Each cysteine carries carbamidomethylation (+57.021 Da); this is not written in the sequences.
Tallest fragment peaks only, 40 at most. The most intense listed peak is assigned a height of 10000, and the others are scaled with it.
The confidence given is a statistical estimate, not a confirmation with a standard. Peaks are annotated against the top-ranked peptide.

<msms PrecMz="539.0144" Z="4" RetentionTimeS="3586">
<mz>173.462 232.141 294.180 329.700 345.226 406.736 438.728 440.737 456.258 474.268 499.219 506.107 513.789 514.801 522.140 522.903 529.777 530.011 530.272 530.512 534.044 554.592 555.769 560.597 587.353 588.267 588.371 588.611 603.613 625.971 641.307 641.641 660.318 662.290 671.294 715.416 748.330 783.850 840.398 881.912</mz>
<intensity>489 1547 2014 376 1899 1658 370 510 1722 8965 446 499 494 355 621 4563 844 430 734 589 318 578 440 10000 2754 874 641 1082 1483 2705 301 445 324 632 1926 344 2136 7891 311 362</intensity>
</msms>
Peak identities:
- y(2) +GR, 232.141
- y(3) +L, 345.226
- y(4) +T(+27.99), 474.268
- y(5) +L, 587.353
- y(5)^2, 294.180
- y(6)^2 +A, 329.700
- y(7) +G, 715.416
- y(8)^2 +P, 406.736
- b(7), 641.307
- b(14)^2, 671.294
- b(16)^2 +PG, 748.330
- b(16)^3, 499.219
- b(17)^2 +A, 783.850
- b(17)^3, 522.903
- b(18)^2 +L, 840.398
- b(18)^3, 560.597
- b(19)^3 +T(+27.99), 603.613
- b(21)^3 +LG, 660.318
- y(4)-H2O, 456.258
- b(14)-H2O^2, 662.290
Putative IDs:
1. DASPGRGSHSQSSSPGALT(+27.99)LGR	40%

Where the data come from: Source species: Mus musculus. Experimental condition: run type: fraction series; strain: C57BL/6; material: cerebellum; extract: synaptosome fraction; treatment: DSSO cross-linking; fraction: SCX fraction 18. Protease for the digest: trypsin. Fragmentation was carried out by CID, with LTQ Orbitrap Elite as the instrument.